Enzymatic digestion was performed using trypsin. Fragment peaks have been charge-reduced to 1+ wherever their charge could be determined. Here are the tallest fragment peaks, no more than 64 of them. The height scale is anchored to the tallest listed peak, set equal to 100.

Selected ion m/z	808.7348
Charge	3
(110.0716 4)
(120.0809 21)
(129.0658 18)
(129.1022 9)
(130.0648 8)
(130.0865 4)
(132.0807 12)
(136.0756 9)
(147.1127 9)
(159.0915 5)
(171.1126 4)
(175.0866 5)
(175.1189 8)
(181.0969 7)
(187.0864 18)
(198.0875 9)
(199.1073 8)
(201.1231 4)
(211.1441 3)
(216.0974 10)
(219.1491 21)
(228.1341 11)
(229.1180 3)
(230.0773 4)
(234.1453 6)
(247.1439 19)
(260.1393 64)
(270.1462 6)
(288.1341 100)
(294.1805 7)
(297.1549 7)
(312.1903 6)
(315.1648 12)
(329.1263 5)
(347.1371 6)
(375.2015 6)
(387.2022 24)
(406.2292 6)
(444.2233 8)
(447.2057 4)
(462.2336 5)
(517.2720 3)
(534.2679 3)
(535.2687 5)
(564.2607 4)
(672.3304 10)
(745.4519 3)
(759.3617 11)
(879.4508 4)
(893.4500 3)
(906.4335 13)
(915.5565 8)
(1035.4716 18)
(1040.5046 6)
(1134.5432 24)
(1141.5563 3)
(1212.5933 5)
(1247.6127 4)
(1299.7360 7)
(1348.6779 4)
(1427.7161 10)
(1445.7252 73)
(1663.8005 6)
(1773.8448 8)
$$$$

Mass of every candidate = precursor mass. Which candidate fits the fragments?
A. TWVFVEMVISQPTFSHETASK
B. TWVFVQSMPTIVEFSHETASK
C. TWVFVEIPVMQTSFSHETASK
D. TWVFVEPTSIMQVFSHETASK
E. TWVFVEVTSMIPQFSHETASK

The answer is B. The b and y ion matches total 10 for A, 16 for B, 10 for C, 10 for D and 10 for E.

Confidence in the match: high
Peak identities:
imm(H)	110.0716
imm(F)	120.0809
y1-H2O	129.1022
y1-NH3	130.0865
y1	147.1127
imm(W)	159.0915
internal PT-CO	171.1126
internal PT-H2O	181.0969
internal QS-H2O	198.0875
internal PT	199.1073
internal VE-CO	201.1231
internal QS	216.0974
internal VF-CO	219.1491
internal VQ	228.1341
internal VE	229.1180
y2	234.1453
internal VF	247.1439
a2	260.1393
b2	288.1341
internal PTI-H2O	294.1805
internal VQS-H2O	297.1549
internal PTI	312.1903
internal VQS	315.1648
internal QSM-H2O	329.1263
internal QSM	347.1371
internal FVQ	375.2015
b3	387.2022
y4	406.2292
internal FVQS	462.2336
b4	534.2679
y5	535.2687
y6	672.3304
y7	759.3617
y8	906.4335
y9	1035.4716
y10	1134.5432
precursor++	1212.5933
y11	1247.6127
y12	1348.6779
y13-H2O	1427.7161
y13	1445.7252
y15	1663.8005
y16-H2O	1773.8448